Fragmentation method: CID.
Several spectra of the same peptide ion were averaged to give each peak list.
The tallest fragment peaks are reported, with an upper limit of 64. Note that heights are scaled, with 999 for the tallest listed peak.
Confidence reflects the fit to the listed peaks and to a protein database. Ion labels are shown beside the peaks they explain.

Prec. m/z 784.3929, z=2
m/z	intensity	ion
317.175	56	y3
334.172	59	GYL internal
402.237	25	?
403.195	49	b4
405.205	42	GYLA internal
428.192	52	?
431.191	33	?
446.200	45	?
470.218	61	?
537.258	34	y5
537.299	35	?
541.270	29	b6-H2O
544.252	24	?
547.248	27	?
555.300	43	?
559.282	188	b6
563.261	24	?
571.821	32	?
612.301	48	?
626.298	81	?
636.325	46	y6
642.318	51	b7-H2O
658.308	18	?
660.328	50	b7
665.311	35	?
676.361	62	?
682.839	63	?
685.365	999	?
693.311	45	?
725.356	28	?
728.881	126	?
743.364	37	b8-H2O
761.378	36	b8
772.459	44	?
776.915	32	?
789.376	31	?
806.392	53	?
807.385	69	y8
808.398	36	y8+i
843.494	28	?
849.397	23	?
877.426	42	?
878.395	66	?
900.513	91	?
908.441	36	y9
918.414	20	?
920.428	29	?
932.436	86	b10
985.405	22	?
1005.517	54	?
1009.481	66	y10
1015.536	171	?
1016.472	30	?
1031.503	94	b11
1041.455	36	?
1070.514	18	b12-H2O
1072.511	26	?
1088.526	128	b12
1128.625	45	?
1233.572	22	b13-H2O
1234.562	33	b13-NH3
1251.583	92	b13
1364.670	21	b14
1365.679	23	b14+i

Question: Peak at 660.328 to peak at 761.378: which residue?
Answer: That is a gap of 101.050, so it matches threonine (T) (residue mass 101.048).

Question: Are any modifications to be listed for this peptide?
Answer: None.

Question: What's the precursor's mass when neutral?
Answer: 1566.771 Da, obtained as 2 × (m/z − 1.00728).

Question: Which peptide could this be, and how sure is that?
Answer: ISMAGVTTGNVGYLAN, secure, 99%